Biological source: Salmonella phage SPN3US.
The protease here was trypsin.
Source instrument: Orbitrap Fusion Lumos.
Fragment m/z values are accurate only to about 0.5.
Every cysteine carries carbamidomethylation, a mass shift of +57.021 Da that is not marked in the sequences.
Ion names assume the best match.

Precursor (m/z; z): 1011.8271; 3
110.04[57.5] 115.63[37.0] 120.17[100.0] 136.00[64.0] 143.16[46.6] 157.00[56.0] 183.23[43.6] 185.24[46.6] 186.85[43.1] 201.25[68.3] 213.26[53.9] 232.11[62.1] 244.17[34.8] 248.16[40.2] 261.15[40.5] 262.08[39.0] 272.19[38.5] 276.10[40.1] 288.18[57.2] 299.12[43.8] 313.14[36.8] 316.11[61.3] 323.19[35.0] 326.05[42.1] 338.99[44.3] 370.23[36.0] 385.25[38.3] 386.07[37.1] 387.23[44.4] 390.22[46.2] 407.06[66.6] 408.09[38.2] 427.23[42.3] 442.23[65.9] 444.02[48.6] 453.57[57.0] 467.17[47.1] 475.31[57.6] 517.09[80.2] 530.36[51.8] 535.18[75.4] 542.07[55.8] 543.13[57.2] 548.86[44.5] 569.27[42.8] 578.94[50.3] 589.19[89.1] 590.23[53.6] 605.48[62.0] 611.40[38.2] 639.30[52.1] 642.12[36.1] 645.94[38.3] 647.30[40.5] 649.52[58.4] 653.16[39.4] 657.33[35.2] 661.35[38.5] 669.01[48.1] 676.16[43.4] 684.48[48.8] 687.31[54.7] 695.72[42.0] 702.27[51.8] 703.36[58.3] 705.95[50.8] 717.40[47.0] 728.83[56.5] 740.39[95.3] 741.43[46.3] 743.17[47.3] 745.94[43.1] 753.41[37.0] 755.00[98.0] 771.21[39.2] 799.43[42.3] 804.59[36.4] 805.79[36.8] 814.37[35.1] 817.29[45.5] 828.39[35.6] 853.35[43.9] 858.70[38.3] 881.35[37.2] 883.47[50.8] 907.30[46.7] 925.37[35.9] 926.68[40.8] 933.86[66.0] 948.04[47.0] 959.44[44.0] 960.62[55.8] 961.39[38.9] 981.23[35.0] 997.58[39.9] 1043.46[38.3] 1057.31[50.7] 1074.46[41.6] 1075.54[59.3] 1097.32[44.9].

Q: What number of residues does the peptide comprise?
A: 29 amino acid residues.

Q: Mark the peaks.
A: 232.11 -> y2 | 475.31 -> y4 | 589.19 -> y5 | 702.27 -> y6 | 959.44 -> y9 | 1074.46 -> y10 | 755.00 -> y14 2+ | 1075.54 -> y21 2+ | 676.16 -> b6 | 997.58 -> b9 | 110.04 -> imm H | 120.17 -> imm F

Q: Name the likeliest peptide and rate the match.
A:
1. TAIM(+15.99)ENAHLVLSAASFAESDGTVINNEGR (confidence 0.98)

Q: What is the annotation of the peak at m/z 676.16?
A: The ion observed at m/z 676.16 is b6. It represents the first 6 residues (TAIMEN), charge 1+.

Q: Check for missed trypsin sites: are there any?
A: No site was missed.

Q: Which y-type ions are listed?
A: y2, y4, y5, y6, y9, y10, y14 and y21.